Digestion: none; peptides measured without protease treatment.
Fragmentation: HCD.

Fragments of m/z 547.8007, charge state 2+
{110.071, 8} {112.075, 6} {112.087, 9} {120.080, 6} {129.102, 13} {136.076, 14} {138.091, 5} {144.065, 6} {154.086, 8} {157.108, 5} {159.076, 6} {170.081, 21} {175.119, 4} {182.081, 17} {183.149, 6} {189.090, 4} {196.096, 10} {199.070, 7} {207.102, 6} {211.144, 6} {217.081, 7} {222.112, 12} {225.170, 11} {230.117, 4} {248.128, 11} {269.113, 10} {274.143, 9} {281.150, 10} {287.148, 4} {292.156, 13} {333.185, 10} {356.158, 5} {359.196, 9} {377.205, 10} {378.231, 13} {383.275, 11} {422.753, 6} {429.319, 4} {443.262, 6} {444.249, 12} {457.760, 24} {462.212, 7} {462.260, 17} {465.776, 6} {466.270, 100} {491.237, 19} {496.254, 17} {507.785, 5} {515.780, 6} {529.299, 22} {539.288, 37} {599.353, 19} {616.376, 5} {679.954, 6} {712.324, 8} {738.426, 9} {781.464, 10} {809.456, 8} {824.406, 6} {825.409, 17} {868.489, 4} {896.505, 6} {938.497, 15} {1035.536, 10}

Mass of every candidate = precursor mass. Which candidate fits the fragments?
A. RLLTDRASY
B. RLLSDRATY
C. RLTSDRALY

Selected: A, RLLTDRASY. Number of matched b and y ions: 9 for A, 5 for B and 4 for C.

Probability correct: 99%
Fragment assignments: 112.087: immonium R-NH3, 136.076: immonium Y, 182.081: y1, 269.113: y2, 378.231: b6++, 383.275: b3, 496.254: y4, 539.288: precursor-NH3++, 599.353: b5, 712.324: y6, 738.426: b6-NH3, 809.456: b7-NH3, 825.409: y7, 896.505: b8-NH3, 938.497: y8